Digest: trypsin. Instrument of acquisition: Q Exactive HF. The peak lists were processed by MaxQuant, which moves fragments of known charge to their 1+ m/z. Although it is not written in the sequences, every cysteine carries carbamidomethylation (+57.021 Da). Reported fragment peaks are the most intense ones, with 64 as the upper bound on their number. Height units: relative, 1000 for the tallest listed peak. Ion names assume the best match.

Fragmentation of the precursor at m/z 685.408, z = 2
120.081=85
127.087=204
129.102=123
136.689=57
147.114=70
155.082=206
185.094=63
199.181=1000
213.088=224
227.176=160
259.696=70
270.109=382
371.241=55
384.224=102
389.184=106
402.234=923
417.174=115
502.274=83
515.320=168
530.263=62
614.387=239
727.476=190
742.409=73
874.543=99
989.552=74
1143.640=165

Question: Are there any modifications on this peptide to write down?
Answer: None.

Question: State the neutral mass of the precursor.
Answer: Result 1368.801 Da; calc: (m/z − 1.00728) × 2.

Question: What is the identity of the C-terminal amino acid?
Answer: Lysine, K.

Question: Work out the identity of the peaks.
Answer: 147.114: y1 +K | 402.234: y4 +PGT | 515.320: y5 +L | 614.387: y6 +V | 727.476: y7 +I | 874.543: y8 +F | 1143.640: y11 +GPD | 227.176: b2 +LI | 129.102: y1-H2O | 384.224: y4-H2O | 199.181: a2 | 127.087: internal GP-CO | 155.082: internal GP | 185.094: internal PD-CO | 213.088: internal PD | 270.109: internal GPD | 417.174: internal GPDF | 120.081: F immonium

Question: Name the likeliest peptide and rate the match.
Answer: LIGPDFIVLPGTK (confidence 99%)

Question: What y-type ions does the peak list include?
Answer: y1, y4, y5, y6, y7, y8 and y11.